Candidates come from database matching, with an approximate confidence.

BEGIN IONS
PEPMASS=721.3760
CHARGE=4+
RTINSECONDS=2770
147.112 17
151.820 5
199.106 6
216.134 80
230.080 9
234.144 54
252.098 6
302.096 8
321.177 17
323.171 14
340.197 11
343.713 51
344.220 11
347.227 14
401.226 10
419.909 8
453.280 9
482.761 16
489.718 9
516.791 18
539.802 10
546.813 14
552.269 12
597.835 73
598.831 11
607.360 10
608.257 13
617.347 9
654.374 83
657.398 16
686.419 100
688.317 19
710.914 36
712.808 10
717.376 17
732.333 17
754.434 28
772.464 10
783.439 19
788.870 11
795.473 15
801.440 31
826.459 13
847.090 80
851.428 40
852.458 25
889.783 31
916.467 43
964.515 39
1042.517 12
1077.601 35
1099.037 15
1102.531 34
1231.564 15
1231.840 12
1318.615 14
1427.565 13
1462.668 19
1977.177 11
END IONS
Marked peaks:
147.112 → y_1
199.106 → b_2-NH3
216.134 → b_2
234.144 → y_2
302.096 → int DAD
340.197 → int PNK
343.713 → y_6^2
347.227 → y_3
401.226 → y_7^2
453.280 → int PNKL
597.835 → b_11^2
654.374 → b_12^2
686.419 → y_6
688.317 → y_13^2
710.914 → b_13^2
754.434 → b_14^2
783.439 → y_7-H2O
801.440 → y_7
826.459 → b_16^2
847.090 → y_24^3
889.783 → y_25^3
916.467 → y_8
1099.037 → b_21^2
1102.531 → y_10
1231.564 → y_11
1318.615 → y_12
1462.668 → y_14
Best match: SKKPARPNSEVLLSGSEDADDPNKLSK (confident)
Modifications: none; Precursor mass error: -1.1 ppm; Intensity explained: 66%; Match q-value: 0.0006; Observed mass: 2881.475 Da

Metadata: Organism(s): Rattus norvegicus. The study asks how the activated GLP-1 receptor in pancreatic beta cells links to mitochondrial remodelling. Anti-FLAG co-immunoprecipitates from rat INS-1 832/3 cells stably expressing SNAP/FLAG-tagged human GLP-1R were analysed by label-free LC-MS/MS to define receptor interactors under vehicle versus brief agonist stimulation. Conditions of this sample: material: beta cell line (insulinoma cells); extract: anti-FLAG co-immunoprecipitate, on-bead tryptic digest. Digestion: trypsin. Instrument and fragmentation method: Q Exactive, HCD.